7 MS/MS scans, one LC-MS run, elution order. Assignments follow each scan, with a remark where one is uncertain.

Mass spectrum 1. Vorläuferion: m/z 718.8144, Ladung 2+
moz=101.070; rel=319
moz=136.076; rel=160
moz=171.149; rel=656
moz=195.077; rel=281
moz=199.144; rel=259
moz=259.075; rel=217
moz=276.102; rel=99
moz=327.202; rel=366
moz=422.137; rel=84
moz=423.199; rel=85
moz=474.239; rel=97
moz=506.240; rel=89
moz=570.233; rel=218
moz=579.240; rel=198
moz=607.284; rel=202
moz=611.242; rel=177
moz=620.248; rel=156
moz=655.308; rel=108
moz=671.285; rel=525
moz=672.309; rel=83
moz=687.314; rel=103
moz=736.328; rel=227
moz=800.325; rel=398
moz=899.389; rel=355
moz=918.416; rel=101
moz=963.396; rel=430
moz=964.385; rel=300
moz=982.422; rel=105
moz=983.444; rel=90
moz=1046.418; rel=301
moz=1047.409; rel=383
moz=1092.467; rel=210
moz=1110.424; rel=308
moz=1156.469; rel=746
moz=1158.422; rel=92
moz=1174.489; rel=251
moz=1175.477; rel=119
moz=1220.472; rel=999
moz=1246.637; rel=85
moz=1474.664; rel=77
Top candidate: VVQM(ox)YETMM(diox)TR (confidence 60%); else VVQM(ox)YETM(diox)MTR (confidence 25%)
Too few site-determining ions to place the modification firmly.
Fragment annotation, taking the likeliest candidate:
moz=101.070; rel=319; ion=imm. Q
moz=136.076; rel=160; ion=imm. Y
moz=171.149; rel=656; ion=a2
moz=195.077; rel=281; ion=unassigned
moz=199.144; rel=259; ion=b2
moz=259.075; rel=217; ion=unassigned
moz=276.102; rel=99; ion=int(QM(ox))
moz=327.202; rel=366; ion=b3
moz=422.137; rel=84; ion=unassigned
moz=423.199; rel=85; ion=unassigned
moz=474.239; rel=97; ion=b4
moz=506.240; rel=89; ion=unassigned
moz=570.233; rel=218; ion=y4
moz=579.240; rel=198; ion=unassigned
moz=607.284; rel=202; ion=unassigned
moz=611.242; rel=177; ion=unassigned
moz=620.248; rel=156; ion=unassigned
moz=655.308; rel=108; ion=unassigned
moz=671.285; rel=525; ion=y5
moz=672.309; rel=83; ion=unassigned
moz=687.314; rel=103; ion=unassigned
moz=736.328; rel=227; ion=unassigned
moz=800.325; rel=398; ion=y6
moz=899.389; rel=355; ion=unassigned
moz=918.416; rel=101; ion=unassigned
moz=963.396; rel=430; ion=y7
moz=964.385; rel=300; ion=unassigned
moz=982.422; rel=105; ion=unassigned
moz=983.444; rel=90; ion=unassigned
moz=1046.418; rel=301; ion=unassigned
moz=1047.409; rel=383; ion=unassigned
moz=1092.467; rel=210; ion=unassigned
moz=1110.424; rel=308; ion=y8
moz=1156.469; rel=746; ion=unassigned
moz=1158.422; rel=92; ion=unassigned
moz=1174.489; rel=251; ion=y9-CH4SO
moz=1175.477; rel=119; ion=unassigned
moz=1220.472; rel=999; ion=y9-H2O
moz=1246.637; rel=85; ion=unassigned
moz=1474.664; rel=77; ion=unassigned

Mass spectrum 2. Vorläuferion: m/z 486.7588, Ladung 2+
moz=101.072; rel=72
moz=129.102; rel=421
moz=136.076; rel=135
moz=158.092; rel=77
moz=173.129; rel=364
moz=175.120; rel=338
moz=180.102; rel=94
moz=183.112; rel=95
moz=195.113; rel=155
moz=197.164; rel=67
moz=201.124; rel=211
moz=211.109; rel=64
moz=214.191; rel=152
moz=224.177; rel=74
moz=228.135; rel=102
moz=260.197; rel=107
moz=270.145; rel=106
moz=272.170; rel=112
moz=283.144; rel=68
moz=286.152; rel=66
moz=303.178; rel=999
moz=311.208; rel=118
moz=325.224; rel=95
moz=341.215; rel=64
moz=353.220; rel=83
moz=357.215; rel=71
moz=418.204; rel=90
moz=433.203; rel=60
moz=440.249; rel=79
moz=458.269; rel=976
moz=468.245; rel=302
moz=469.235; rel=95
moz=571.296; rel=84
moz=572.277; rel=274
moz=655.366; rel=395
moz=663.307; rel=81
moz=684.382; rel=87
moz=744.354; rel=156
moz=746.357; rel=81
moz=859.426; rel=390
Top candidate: ISSLGPN(deam)QR (confidence 99%)
Fragment annotation:
moz=101.072; rel=72; ion=imm. Q
moz=129.102; rel=421; ion=unassigned
moz=136.076; rel=135; ion=unassigned
moz=158.092; rel=77; ion=y1-NH3
moz=173.129; rel=364; ion=a2
moz=175.120; rel=338; ion=y1
moz=180.102; rel=94; ion=unassigned
moz=183.112; rel=95; ion=b2-H2O
moz=195.113; rel=155; ion=unassigned
moz=197.164; rel=67; ion=unassigned
moz=201.124; rel=211; ion=b2
moz=211.109; rel=64; ion=unassigned
moz=214.191; rel=152; ion=unassigned
moz=224.177; rel=74; ion=unassigned
moz=228.135; rel=102; ion=unassigned
moz=260.197; rel=107; ion=unassigned
moz=270.145; rel=106; ion=b3-H2O
moz=272.170; rel=112; ion=unassigned
moz=283.144; rel=68; ion=unassigned
moz=286.152; rel=66; ion=y2-NH3
moz=303.178; rel=999; ion=y2
moz=311.208; rel=118; ion=unassigned
moz=325.224; rel=95; ion=unassigned
moz=341.215; rel=64; ion=unassigned
moz=353.220; rel=83; ion=unassigned
moz=357.215; rel=71; ion=unassigned
moz=418.204; rel=90; ion=y3
moz=433.203; rel=60; ion=unassigned
moz=440.249; rel=79; ion=b5-H2O
moz=458.269; rel=976; ion=unassigned
moz=468.245; rel=302; ion=unassigned
moz=469.235; rel=95; ion=unassigned
moz=571.296; rel=84; ion=unassigned
moz=572.277; rel=274; ion=y5
moz=655.366; rel=395; ion=unassigned
moz=663.307; rel=81; ion=unassigned
moz=684.382; rel=87; ion=unassigned
moz=744.354; rel=156; ion=unassigned
moz=746.357; rel=81; ion=unassigned
moz=859.426; rel=390; ion=y8

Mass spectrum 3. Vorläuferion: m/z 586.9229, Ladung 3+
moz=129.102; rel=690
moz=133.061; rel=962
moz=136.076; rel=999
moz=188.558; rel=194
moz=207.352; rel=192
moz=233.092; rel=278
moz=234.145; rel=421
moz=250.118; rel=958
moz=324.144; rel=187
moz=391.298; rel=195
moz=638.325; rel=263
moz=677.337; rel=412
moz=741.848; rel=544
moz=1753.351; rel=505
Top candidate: DC(cam)EDDEEVKKFESK as its M+1 isotope (confidence 60%)
Fragment annotation:
moz=129.102; rel=690; ion=y1-H2O
moz=133.061; rel=962; ion=unassigned
moz=136.076; rel=999; ion=unassigned
moz=188.558; rel=194; ion=unassigned
moz=207.352; rel=192; ion=unassigned
moz=233.092; rel=278; ion=unassigned
moz=234.145; rel=421; ion=y2
moz=250.118; rel=958; ion=unassigned
moz=324.144; rel=187; ion=unassigned
moz=391.298; rel=195; ion=unassigned
moz=638.325; rel=263; ion=unassigned
moz=677.337; rel=412; ion=y11++
moz=741.848; rel=544; ion=y12++
moz=1753.351; rel=505; ion=unassigned

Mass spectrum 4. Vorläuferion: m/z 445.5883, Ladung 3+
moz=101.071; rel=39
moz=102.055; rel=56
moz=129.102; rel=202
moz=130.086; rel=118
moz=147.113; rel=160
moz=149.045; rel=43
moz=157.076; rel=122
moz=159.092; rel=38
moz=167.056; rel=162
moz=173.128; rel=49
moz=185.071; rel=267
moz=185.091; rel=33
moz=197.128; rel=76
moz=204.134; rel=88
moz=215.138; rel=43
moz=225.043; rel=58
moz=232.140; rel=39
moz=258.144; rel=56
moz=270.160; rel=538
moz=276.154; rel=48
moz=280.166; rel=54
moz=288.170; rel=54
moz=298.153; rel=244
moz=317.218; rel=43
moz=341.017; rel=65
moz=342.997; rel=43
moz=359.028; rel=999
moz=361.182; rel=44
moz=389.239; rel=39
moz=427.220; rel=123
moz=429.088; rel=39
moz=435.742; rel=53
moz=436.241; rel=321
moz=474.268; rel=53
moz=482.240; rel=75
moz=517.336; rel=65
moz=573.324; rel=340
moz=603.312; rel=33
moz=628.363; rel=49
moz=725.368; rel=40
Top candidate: IKKFDVEIEGR as its M+1 isotope (confidence 80%)
Fragment annotation:
moz=101.071; rel=39; ion=unassigned
moz=102.055; rel=56; ion=imm. E
moz=129.102; rel=202; ion=unassigned
moz=130.086; rel=118; ion=unassigned
moz=147.113; rel=160; ion=unassigned
moz=149.045; rel=43; ion=unassigned
moz=157.076; rel=122; ion=unassigned
moz=159.092; rel=38; ion=unassigned
moz=167.056; rel=162; ion=unassigned
moz=173.128; rel=49; ion=unassigned
moz=185.071; rel=267; ion=unassigned
moz=185.091; rel=33; ion=unassigned
moz=197.128; rel=76; ion=unassigned
moz=204.134; rel=88; ion=unassigned
moz=215.138; rel=43; ion=unassigned
moz=225.043; rel=58; ion=unassigned
moz=232.140; rel=39; ion=y2
moz=258.144; rel=56; ion=unassigned
moz=270.160; rel=538; ion=unassigned
moz=276.154; rel=48; ion=unassigned
moz=280.166; rel=54; ion=unassigned
moz=288.170; rel=54; ion=unassigned
moz=298.153; rel=244; ion=unassigned
moz=317.218; rel=43; ion=unassigned
moz=341.017; rel=65; ion=unassigned
moz=342.997; rel=43; ion=unassigned
moz=359.028; rel=999; ion=unassigned
moz=361.182; rel=44; ion=y3
moz=389.239; rel=39; ion=unassigned
moz=427.220; rel=123; ion=unassigned
moz=429.088; rel=39; ion=unassigned
moz=435.742; rel=53; ion=unassigned
moz=436.241; rel=321; ion=unassigned
moz=474.268; rel=53; ion=y4
moz=482.240; rel=75; ion=unassigned
moz=517.336; rel=65; ion=unassigned
moz=573.324; rel=340; ion=unassigned
moz=603.312; rel=33; ion=y5
moz=628.363; rel=49; ion=unassigned
moz=725.368; rel=40; ion=unassigned

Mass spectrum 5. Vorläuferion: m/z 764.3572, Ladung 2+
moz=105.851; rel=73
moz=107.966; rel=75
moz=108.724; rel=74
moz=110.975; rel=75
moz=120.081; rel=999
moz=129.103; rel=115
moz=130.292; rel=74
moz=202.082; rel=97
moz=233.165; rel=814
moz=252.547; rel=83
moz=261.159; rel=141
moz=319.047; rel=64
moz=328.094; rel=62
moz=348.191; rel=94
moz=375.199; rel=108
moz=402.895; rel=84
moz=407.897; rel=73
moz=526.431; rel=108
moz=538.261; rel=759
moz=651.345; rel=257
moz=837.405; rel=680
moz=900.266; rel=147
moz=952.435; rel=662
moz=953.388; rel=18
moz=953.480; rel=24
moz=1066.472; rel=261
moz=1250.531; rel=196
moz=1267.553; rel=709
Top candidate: FLSNNN(deam)GEIYAER (confidence 99%)
Fragment annotation:
moz=105.851; rel=73; ion=unassigned
moz=107.966; rel=75; ion=unassigned
moz=108.724; rel=74; ion=unassigned
moz=110.975; rel=75; ion=unassigned
moz=120.081; rel=999; ion=imm. F
moz=129.103; rel=115; ion=unassigned
moz=130.292; rel=74; ion=unassigned
moz=202.082; rel=97; ion=int(SN)
moz=233.165; rel=814; ion=a2
moz=252.547; rel=83; ion=unassigned
moz=261.159; rel=141; ion=b2
moz=319.047; rel=64; ion=unassigned
moz=328.094; rel=62; ion=unassigned
moz=348.191; rel=94; ion=b3
moz=375.199; rel=108; ion=y3
moz=402.895; rel=84; ion=unassigned
moz=407.897; rel=73; ion=unassigned
moz=526.431; rel=108; ion=unassigned
moz=538.261; rel=759; ion=y4
moz=651.345; rel=257; ion=y5
moz=837.405; rel=680; ion=y7
moz=900.266; rel=147; ion=unassigned
moz=952.435; rel=662; ion=y8
moz=953.388; rel=18; ion=unassigned
moz=953.480; rel=24; ion=unassigned
moz=1066.472; rel=261; ion=y9
moz=1250.531; rel=196; ion=y11-NH3
moz=1267.553; rel=709; ion=y11

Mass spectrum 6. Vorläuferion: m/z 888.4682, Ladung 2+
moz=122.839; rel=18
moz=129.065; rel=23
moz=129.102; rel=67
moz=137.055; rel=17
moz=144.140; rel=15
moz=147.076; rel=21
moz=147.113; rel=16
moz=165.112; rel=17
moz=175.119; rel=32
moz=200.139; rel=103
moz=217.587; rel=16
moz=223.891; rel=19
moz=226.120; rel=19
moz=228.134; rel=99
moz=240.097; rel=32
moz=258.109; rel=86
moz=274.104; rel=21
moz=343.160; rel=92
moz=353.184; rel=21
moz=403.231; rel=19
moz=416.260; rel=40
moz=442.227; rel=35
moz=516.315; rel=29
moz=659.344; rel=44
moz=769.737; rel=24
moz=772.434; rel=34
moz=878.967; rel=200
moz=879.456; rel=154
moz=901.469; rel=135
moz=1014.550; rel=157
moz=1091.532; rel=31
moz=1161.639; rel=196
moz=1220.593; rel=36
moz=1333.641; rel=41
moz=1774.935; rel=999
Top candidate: EQLDKFIELQDQIR as its M+1 isotope (confidence 99%)
Fragment annotation:
moz=122.839; rel=18; ion=unassigned
moz=129.065; rel=23; ion=unassigned
moz=129.102; rel=67; ion=unassigned
moz=137.055; rel=17; ion=unassigned
moz=144.140; rel=15; ion=unassigned
moz=147.076; rel=21; ion=unassigned
moz=147.113; rel=16; ion=unassigned
moz=165.112; rel=17; ion=unassigned
moz=175.119; rel=32; ion=y1
moz=200.139; rel=103; ion=unassigned
moz=217.587; rel=16; ion=unassigned
moz=223.891; rel=19; ion=unassigned
moz=226.120; rel=19; ion=unassigned
moz=228.134; rel=99; ion=unassigned
moz=240.097; rel=32; ion=b2-H2O
moz=258.109; rel=86; ion=b2
moz=274.104; rel=21; ion=unassigned
moz=343.160; rel=92; ion=unassigned
moz=353.184; rel=21; ion=b3-H2O
moz=403.231; rel=19; ion=unassigned
moz=416.260; rel=40; ion=y3
moz=442.227; rel=35; ion=y7-H2O++
moz=516.315; rel=29; ion=unassigned
moz=659.344; rel=44; ion=y5
moz=769.737; rel=24; ion=unassigned
moz=772.434; rel=34; ion=y6
moz=878.967; rel=200; ion=p-H2O++
moz=879.456; rel=154; ion=p-NH3++
moz=901.469; rel=135; ion=y7
moz=1014.550; rel=157; ion=y8
moz=1091.532; rel=31; ion=unassigned
moz=1161.639; rel=196; ion=y9
moz=1220.593; rel=36; ion=unassigned
moz=1333.641; rel=41; ion=unassigned
moz=1774.935; rel=999; ion=p

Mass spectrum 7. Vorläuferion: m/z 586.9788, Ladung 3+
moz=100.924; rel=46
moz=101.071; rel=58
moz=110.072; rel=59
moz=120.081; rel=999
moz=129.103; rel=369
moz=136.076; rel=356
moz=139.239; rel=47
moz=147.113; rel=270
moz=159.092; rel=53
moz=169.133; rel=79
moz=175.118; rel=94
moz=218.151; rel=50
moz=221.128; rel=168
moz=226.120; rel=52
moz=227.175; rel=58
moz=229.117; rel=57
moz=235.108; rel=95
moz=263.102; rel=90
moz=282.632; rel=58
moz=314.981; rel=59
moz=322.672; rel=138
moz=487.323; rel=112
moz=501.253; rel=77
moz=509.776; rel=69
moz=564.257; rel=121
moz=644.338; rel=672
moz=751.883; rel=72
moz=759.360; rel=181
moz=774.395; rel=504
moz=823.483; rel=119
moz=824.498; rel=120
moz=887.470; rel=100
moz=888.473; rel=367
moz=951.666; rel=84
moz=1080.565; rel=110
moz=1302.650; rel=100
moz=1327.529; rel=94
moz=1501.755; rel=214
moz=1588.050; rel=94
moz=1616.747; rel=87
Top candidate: (ac)-AM(ox)RFPLLIDPQSQGK (confidence 35%)
Fragment annotation:
moz=100.924; rel=46; ion=unassigned
moz=101.071; rel=58; ion=imm. Q
moz=110.072; rel=59; ion=unassigned
moz=120.081; rel=999; ion=imm. F
moz=129.103; rel=369; ion=y1-H2O
moz=136.076; rel=356; ion=unassigned
moz=139.239; rel=47; ion=unassigned
moz=147.113; rel=270; ion=y1
moz=159.092; rel=53; ion=unassigned
moz=169.133; rel=79; ion=unassigned
moz=175.118; rel=94; ion=unassigned
moz=218.151; rel=50; ion=unassigned
moz=221.128; rel=168; ion=unassigned
moz=226.120; rel=52; ion=int(PQ)
moz=227.175; rel=58; ion=int(LL)
moz=229.117; rel=57; ion=int(ID)
moz=235.108; rel=95; ion=unassigned
moz=263.102; rel=90; ion=unassigned
moz=282.632; rel=58; ion=b4++
moz=314.981; rel=59; ion=unassigned
moz=322.672; rel=138; ion=y6++
moz=487.323; rel=112; ion=unassigned
moz=501.253; rel=77; ion=unassigned
moz=509.776; rel=69; ion=unassigned
moz=564.257; rel=121; ion=b4
moz=644.338; rel=672; ion=y6
moz=751.883; rel=72; ion=unassigned
moz=759.360; rel=181; ion=y7
moz=774.395; rel=504; ion=b6
moz=823.483; rel=119; ion=b7-CH4SO
moz=824.498; rel=120; ion=unassigned
moz=887.470; rel=100; ion=b7
moz=888.473; rel=367; ion=unassigned
moz=951.666; rel=84; ion=unassigned
moz=1080.565; rel=110; ion=unassigned
moz=1302.650; rel=100; ion=unassigned
moz=1327.529; rel=94; ion=unassigned
moz=1501.755; rel=214; ion=unassigned
moz=1588.050; rel=94; ion=unassigned
moz=1616.747; rel=87; ion=unassigned

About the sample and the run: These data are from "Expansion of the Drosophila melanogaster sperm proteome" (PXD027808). The sample under study is from Drosophila melanogaster. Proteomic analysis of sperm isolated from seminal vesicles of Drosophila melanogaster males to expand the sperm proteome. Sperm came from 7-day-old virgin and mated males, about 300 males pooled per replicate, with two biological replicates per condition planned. Sample details: strain: w1118; material: sperm from seminal vesicles; time: 7 days old; medium: cornmeal medium. Digestion of the proteins employed trypsin. Which instrument? Q Exactive.